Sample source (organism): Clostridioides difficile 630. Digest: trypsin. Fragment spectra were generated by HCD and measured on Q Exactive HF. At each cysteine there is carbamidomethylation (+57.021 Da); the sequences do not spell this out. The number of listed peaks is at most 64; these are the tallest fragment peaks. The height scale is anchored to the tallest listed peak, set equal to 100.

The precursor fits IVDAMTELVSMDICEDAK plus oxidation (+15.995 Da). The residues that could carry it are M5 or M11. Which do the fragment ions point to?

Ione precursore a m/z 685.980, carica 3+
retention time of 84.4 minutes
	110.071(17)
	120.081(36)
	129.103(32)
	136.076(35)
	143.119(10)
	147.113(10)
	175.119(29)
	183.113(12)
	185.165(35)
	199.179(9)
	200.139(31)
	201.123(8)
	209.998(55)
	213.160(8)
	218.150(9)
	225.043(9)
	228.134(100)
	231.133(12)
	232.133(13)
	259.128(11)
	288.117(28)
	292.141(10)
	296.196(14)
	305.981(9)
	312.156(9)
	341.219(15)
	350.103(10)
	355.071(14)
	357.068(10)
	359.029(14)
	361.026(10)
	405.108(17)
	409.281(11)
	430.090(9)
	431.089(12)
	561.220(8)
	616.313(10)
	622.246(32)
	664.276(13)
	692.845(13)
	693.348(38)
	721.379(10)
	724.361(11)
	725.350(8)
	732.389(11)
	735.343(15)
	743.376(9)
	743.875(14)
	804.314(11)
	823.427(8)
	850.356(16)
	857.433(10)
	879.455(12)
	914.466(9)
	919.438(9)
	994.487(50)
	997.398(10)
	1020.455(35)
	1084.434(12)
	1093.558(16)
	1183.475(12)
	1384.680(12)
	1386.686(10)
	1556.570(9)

It is on M11, making the peptide IVDAMTELVSM[Oxidation]DICEDAK. M11 accounts for y8+ at 997.398, y9+ at 1084.434 and y10+ at 1183.475, which M5 cannot do.

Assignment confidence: near certain
Interpreted peaks:
  129.103 y1-H2O+
  147.113 y1+
  185.165 a2+
  200.139 y2-H2O+
  201.123 y2-NH3+
  213.160 b2+
  218.150 y2+
  622.246 y5+
  735.343 y6+
  850.356 y7+
  997.398 y8+
  1084.434 y9+
  1183.475 y10+